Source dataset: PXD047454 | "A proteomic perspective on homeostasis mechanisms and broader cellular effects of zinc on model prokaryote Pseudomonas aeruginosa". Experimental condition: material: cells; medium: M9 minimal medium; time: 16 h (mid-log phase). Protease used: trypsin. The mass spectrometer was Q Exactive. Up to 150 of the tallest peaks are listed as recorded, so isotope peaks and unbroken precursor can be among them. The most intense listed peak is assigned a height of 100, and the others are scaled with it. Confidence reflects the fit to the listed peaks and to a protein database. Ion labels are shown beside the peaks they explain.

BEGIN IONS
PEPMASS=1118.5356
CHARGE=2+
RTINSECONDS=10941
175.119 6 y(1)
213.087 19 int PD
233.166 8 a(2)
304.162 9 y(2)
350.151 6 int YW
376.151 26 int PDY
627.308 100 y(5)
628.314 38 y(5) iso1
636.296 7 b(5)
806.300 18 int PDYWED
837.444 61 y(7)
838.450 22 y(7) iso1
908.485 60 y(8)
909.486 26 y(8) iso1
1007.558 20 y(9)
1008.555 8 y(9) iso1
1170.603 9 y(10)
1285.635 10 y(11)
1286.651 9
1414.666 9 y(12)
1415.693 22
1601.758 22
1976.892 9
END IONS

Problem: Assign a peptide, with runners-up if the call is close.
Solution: LFPDYWEDYVAPIPPEER
Confidence: 0.99

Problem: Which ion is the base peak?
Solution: m/z 627.308 is identified as y(5), representing the last 5 residues (PPEER), charge 1+.

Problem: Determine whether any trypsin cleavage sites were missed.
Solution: No.

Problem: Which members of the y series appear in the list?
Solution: y1, y2, y5, y7, y8, y9, y10, y11 and y12.

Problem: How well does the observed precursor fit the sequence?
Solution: The error is +1.9 ppm relative to the theoretical m/z of 1118.5335.